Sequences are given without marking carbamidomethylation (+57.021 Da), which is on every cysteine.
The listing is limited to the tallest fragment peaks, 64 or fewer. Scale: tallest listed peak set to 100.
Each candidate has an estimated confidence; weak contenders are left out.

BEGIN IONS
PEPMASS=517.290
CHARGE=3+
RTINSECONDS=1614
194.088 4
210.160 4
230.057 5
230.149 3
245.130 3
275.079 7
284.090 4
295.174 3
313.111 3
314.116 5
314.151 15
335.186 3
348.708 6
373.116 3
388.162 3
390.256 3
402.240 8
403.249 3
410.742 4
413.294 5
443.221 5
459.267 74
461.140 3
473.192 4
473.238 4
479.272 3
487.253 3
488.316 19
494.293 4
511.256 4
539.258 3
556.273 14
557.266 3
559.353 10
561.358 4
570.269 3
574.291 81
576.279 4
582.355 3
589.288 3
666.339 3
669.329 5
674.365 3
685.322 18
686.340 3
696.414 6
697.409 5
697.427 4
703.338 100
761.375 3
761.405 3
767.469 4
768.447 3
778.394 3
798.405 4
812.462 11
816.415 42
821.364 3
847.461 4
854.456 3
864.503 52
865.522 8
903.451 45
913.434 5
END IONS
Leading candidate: CNLAKVPAHAVITR
Est. probability: 90%
Explained intensity: 18%
Bond coverage: 6 of 13
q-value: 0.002
Fragment matches:
- 488.316: y4
- 559.353: y5
- 696.414: y6
- 348.708: y6++
- 864.503: y8
- 275.079: b2
- 388.162: b3
- 854.456: b8
- 847.461: y8-NH3
- 570.269: b5-NH3
- 669.329: b6-NH3
- 487.253: b9-H2O++

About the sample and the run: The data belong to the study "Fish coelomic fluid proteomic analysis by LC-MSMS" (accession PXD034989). Proteins were subjected to digestion with trypsin. The experiment used timsTOF Pro as its mass spectrometer.